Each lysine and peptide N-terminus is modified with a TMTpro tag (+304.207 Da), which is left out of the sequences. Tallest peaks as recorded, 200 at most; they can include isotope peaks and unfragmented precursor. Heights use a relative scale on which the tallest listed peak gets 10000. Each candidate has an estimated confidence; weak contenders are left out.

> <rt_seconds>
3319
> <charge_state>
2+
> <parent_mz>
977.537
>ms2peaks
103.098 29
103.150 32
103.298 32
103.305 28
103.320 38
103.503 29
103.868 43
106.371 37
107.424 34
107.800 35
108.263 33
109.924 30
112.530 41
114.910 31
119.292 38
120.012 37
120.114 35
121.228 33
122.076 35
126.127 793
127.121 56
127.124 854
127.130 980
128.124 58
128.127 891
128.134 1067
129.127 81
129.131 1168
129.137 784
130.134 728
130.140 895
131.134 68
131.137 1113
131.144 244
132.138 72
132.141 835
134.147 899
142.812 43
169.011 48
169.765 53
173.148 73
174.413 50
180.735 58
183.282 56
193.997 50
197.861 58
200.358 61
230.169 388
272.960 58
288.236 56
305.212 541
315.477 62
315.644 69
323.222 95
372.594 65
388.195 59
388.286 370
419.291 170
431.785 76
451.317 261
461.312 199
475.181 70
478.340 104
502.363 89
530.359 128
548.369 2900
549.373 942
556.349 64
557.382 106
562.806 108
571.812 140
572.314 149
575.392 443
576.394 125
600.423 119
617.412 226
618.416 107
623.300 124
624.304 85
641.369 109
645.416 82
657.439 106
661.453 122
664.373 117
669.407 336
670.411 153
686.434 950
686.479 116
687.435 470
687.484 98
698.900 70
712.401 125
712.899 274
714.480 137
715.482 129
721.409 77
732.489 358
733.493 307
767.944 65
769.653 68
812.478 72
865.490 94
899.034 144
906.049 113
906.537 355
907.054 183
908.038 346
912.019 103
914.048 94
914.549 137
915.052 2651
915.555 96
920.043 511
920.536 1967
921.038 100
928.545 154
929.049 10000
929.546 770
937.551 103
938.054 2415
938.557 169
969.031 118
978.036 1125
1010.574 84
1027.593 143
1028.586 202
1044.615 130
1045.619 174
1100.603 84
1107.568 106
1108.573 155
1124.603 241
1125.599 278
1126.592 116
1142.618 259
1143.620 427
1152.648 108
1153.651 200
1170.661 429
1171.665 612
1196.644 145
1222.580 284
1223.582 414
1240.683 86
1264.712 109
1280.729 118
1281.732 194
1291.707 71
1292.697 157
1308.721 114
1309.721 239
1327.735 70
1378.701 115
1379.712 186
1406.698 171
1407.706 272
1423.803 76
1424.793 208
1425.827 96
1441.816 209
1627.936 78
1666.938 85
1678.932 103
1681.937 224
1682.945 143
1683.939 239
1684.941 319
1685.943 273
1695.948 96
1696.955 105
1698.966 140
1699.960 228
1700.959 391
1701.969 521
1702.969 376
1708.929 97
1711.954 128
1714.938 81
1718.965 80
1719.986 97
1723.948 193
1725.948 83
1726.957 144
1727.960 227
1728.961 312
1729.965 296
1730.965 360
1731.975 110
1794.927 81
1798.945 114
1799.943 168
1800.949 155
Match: RRS[Phospho]PPEDAIPK (prob. 0.98)
PTMs: phosphorylation on S3
Backbone bonds with an ion: 7 of 10
Annotation:
126.127  reporter
127.121  reporter
127.124  reporter
127.130  reporter
128.124  reporter
128.127  reporter
128.134  reporter
129.127  reporter
129.131  reporter
129.137  reporter
130.134  reporter
130.140  reporter
131.134  reporter
131.137  reporter
131.144  reporter
132.138  reporter
132.141  reporter
134.147  reporter
305.212  intact tag
451.317  y1
461.312  b1
530.359  y2-H2O
548.369  y2
549.373  y2 13C
562.806  b7-H3PO4^2+
617.412  b2
618.416  b2 13C
661.453  y3
686.434  b3-H3PO4
687.435  b3-H3PO4 13C
714.480  y4-H2O
715.482  y4-H2O 13C
732.489  y4
733.493  y4 13C
928.545  precursor-H3PO4^2+
969.031  precursor-NH3^2+
1124.603  b7-H3PO4
1125.599  b7-H3PO4 13C
1152.648  y8-H2O
1170.661  y8
1171.665  y8 13C
1222.580  b7
1223.582  b7 13C
1308.721  b9-H3PO4
1378.701  a9
1379.712  a9 13C
1406.698  b9
1407.706  b9 13C

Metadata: Sample details: fraction: 5. The protease used was trypsin. Fragmentation used: HCD.